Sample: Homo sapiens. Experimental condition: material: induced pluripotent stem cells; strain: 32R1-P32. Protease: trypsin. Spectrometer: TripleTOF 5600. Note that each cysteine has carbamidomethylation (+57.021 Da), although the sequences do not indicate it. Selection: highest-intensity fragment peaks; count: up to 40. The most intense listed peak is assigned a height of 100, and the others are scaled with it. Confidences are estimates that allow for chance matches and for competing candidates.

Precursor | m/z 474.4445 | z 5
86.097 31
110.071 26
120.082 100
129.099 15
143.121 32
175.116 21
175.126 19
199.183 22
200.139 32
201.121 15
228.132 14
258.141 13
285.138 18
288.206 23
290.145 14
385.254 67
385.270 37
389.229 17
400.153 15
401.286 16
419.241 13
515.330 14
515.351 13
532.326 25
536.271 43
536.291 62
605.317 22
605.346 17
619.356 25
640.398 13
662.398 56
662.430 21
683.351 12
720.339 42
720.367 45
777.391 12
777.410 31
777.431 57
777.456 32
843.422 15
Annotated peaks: imm. L/I 86.097; imm. H 110.071; imm. F 120.082; y1 175.116; b2 285.138; y2 290.145; y4 536.291
Assignment: FHDPDSAVVAQHLTNTVFVDR
Certainty: tentative, 60%
Lower-ranked matches: anything else (tentative, 40%)